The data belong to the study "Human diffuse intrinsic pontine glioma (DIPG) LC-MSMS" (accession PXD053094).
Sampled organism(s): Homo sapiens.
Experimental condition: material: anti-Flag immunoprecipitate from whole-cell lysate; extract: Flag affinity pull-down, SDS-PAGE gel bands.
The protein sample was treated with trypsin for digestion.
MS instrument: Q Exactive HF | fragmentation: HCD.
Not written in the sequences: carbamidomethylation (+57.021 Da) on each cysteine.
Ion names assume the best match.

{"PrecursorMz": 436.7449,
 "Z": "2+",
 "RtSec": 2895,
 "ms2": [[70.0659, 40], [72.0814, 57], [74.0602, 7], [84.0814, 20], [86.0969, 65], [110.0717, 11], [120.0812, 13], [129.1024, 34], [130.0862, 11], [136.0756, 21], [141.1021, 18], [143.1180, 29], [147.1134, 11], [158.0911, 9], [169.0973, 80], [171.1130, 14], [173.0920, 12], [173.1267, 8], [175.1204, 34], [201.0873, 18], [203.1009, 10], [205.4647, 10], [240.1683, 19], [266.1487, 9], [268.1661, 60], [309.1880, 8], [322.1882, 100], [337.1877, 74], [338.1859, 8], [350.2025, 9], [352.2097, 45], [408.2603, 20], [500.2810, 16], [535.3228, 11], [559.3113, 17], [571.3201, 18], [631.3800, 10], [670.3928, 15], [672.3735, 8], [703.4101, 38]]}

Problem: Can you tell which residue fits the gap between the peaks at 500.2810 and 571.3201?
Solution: The distance between the peaks is 71.0391, which fits the residue mass of alanine (A), 71.0371.

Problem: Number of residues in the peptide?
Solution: It contains 8 residues.

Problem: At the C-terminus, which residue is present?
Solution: R = arginine.

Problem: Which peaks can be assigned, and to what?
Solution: 70.0659 imm(P); 72.0814 imm(V); 74.0602 a1; 86.0969 imm(L/I); 158.0911 y1-NH3; 175.1204 y1; 203.1009 b2; 268.1661 internal VAP; 500.2810 y4; 571.3201 y5; 670.3928 y6

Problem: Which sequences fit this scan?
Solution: TTVAPLDR
Match probability: 98%
Not ruled out: none

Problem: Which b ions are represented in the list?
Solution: b2.

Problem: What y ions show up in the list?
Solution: y1, y4, y5 and y6.